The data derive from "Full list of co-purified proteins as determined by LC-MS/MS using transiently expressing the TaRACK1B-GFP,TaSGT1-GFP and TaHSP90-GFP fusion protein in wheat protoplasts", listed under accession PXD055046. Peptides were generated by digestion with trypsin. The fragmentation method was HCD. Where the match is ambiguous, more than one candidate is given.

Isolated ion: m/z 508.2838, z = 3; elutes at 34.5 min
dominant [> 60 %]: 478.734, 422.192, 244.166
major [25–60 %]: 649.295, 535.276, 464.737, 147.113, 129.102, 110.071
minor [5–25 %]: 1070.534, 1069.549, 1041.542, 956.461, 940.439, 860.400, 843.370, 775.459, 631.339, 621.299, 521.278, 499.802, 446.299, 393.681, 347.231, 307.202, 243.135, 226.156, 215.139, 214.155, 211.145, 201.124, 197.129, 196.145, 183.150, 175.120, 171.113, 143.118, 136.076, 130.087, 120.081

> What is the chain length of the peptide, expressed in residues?
Peptide length = 13 residues.

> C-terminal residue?
Lysine [K].

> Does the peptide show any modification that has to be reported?
Nope.

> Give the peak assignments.
immonium H (110.071); immonium F (120.081); y1-H2O (129.102); y1-NH3 (130.087); GL-CO internal (143.118); y1 (147.113); GL internal (171.113); LP-CO internal (183.150); LP internal (211.145); y2-H2O (226.156); y2 (244.166); b6^2 (393.681); b7^2 (422.192); b8^2 (478.734); b9^2 (535.276); a5 (621.299); b11-H2O^2 (631.339); b5 (649.295); b7 (843.370); b8 (956.461); a9 (1041.542); b9 (1069.549)

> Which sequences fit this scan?
RESFEHGLLPIPK (very strong)